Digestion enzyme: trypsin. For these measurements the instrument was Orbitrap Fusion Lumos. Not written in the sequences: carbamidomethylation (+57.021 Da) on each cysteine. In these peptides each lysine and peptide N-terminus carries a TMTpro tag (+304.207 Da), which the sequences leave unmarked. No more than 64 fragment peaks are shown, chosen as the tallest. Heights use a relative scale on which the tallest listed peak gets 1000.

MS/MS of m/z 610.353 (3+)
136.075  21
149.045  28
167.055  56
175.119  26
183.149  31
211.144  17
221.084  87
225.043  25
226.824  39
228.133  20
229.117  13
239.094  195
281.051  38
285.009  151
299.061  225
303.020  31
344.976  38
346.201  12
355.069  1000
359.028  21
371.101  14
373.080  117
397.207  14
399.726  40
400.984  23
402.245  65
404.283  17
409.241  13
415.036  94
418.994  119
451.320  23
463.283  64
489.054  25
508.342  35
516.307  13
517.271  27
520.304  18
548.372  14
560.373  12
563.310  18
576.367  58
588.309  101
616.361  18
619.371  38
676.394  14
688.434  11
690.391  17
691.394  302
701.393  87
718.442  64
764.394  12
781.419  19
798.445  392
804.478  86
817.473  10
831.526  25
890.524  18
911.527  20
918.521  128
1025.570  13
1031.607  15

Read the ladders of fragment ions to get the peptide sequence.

Precursor m/z 610.353 at 3+ works out to 1828.037 Da neutral mass.

y series, C-terminal end first, starting from the mass of water plus a proton (19.018):
y1 175.119: +156.101 = R
y3 402.245: +227.126 = a gap that could be A + R, or L/I + N, or Q + V
y4 517.271: +115.026 = D
y5 588.309: +71.038 = A
y6 701.393: +113.084 = L/I
y7 798.445: +97.052 = P
y8 911.527: +113.082 = L/I
y9 1025.570: +114.043 = N
Intact peptide (MH+) less the final y ion: 803.47 = an open gap

From a start of one proton (1.007), the b ions read from the N-terminal end:
b2 463.283: +462.276 = a gap that could be A + S, or G + T, after taking off the terminal +304.21
b3 576.367: +113.084 = L/I
b4 691.394: +115.027 = D
b5 804.478: +113.084 = L/I
b6 918.521: +114.043 = N
b7 1031.607: +113.086 = L/I

Reading, N- to C-terminus: [462.276 Da]LDLNLPLAD[227.126 Da]R (unresolved stretches are given as masses). Mass does not tell L from I, so L stands for either.

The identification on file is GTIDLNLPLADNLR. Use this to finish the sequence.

The gap of 462.276 is [+304.2071]-GT, calculated 462.276.
The gap of 227.126 is NL, calculated 227.127.
Calculated mass 1828.038 Da; observed 1828.037 Da.

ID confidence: confident
Annotation:
* 798.45 = y7
* 691.39 = b4
* 918.52 = b6
* 588.31 = y5
* 701.39 = y6
* 804.48 = b5
* 402.25 = y3
* 463.28 = b2
* 576.37 = b3
* 399.73 = y7 2+
* 517.27 = y4
* 175.12 = y1
* 911.53 = y8
* 781.42 = y7-NH3
* 890.52 = a6
* 1031.61 = b7
* 548.37 = a3
* 397.21 = internal-PLAD
* 1025.57 = y9